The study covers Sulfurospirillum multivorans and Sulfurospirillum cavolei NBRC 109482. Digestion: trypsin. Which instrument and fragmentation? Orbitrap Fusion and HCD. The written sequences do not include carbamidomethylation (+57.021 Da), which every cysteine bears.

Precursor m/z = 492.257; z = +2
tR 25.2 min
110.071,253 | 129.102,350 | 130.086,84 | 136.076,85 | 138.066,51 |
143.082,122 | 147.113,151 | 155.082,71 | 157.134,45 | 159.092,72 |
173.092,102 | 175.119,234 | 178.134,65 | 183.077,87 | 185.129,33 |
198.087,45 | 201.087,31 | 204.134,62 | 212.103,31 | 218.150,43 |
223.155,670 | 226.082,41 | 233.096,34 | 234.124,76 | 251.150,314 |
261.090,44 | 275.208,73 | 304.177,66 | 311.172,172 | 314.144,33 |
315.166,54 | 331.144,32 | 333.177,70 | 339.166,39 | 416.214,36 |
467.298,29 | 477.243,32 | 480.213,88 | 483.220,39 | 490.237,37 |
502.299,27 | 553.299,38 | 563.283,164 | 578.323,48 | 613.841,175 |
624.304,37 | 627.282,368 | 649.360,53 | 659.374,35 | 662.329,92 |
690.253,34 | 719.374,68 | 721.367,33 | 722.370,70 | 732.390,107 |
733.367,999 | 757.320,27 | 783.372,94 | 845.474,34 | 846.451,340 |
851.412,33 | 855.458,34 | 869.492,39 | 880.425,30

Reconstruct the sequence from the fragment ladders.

The precursor ion (m/z 492.257, charge 2+) has a neutral mass of 982.499 Da.

y series (read from the C-terminus; start 19.018, water plus a proton):
y1 175.119: +156.101 = R
y? 502.299: +327.180 = a gap (residues unknown)
y? 662.329: +160.030 = C(+57.02)
y? 733.367: +71.038 = A
y? 846.451: +113.084 = L/I
Gap from the last y ion to MH+: 137.06 = H

Sequence with mass gaps: HLAC<gap 327.180>R. L stands for leucine or isoleucine, which have the same mass.

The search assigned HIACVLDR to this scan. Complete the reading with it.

327.180: VLD, 327.179 by calculation
Its calculated mass is 982.502 Da, and the precursor gives 982.499.

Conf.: firm, 99%
Assignments:
110.071: Imm-H
157.134: internal IA-CO
175.119: y1
185.129: internal IA
223.155: a2
251.150: b2
304.177: b3-H2O
331.144: internal ACV
502.299: y4
662.329: y5
733.367: y6
846.451: y7